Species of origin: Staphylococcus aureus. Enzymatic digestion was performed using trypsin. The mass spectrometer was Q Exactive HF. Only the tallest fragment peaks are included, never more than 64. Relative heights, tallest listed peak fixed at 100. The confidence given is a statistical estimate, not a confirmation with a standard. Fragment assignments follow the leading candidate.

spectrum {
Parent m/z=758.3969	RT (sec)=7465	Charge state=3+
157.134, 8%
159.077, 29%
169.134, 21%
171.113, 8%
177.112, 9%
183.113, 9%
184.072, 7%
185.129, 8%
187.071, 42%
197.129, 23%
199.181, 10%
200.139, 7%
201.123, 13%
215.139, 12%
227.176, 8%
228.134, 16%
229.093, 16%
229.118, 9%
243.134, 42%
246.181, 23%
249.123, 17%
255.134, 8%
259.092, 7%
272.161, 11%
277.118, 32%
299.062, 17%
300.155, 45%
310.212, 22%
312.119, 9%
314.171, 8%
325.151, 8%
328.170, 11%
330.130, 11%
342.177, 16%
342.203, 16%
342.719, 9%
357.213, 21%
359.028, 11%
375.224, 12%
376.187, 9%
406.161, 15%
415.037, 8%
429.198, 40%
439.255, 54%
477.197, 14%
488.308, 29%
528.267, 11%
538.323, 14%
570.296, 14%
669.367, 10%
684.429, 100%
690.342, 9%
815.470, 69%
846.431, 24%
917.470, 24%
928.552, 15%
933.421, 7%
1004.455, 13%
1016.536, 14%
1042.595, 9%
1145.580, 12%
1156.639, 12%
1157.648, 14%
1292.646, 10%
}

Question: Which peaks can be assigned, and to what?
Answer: 246.18 is y2 | 375.22 is y3 | 488.31 is y4 | 684.43 is y6 | 342.72 is y6 2+ | 815.47 is y7 | 928.55 is y8 | 1042.60 is y9 | 1156.64 is y10 | 187.07 is b2 | 300.16 is b3 | 429.20 is b4 | 528.27 is b5 | 933.42 is b8 | 1004.46 is b9 | 357.21 is y3-H2O | 159.08 is a2 | 272.16 is a3 | 157.13 is internal-AL-CO | 169.13 is internal-PV-CO | 185.13 is internal-AL | 197.13 is internal-PV | 200.14 is internal-IN-CO | 201.12 is internal-EV-CO | 215.14 is internal-LE-CO | 228.13 is internal-IN | 229.09 is internal-NN | 229.12 is internal-EV | 243.13 is internal-LE | 249.12 is internal-FE-CO | 259.09 is internal-EE | 277.12 is internal-FE | 310.21 is internal-PVL | 312.12 is internal-EEA-H2O | 314.17 is internal-ALE | 328.17 is internal-MPV | 330.13 is internal-EEA | 342.18 is internal-INN | 342.20 is internal-LEV | 376.19 is internal-EVF | 406.16 is internal-FEE | 439.26 is internal-PVLE | 477.20 is internal-FEEA | 538.32 is internal-PVLEV | 1157.65 is y10 iso1

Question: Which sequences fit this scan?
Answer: DALEVFEEAINNIMPVLEVK [0.99]

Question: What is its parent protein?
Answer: Small ribosomal subunit protein uS7 (rpsG, P66615), residues 57 to 76.

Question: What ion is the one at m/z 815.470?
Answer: You are looking at y7 at m/z 815.470, which corresponds to the last 7 residues (MPVLEVK), charge 1+.